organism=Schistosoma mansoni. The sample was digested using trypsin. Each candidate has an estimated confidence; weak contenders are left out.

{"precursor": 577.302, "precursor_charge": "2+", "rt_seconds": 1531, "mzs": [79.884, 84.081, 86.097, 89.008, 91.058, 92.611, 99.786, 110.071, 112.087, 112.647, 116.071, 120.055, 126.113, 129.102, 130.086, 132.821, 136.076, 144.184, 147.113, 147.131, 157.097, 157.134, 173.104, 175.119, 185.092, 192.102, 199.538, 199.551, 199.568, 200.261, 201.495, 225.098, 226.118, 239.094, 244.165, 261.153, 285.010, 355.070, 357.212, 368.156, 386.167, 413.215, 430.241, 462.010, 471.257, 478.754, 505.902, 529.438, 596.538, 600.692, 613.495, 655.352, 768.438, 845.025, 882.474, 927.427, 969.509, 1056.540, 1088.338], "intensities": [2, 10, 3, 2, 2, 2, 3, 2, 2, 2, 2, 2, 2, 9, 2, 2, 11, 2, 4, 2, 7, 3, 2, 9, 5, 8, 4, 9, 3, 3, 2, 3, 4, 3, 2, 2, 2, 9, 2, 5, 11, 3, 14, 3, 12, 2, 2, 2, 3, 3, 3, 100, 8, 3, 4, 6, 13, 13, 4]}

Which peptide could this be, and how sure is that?
* PSSNLPQPSAR | secure

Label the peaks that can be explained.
{"imm. L/I": 86.10, "imm. R-NH3": 112.09, "a2": 157.10, "y1": 175.12, "b2": 185.09, "int. PQ": 226.12, "b4-H2O": 368.16, "b4": 386.17, "y4-NH3": 413.22, "y4": 430.24, "y6": 655.35, "y7": 768.44, "y8": 882.47, "y9": 969.51, "y10": 1056.54}

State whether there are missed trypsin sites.
No missed sites.

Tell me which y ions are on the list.
y1, y4, y6, y7, y8, y9 and y10.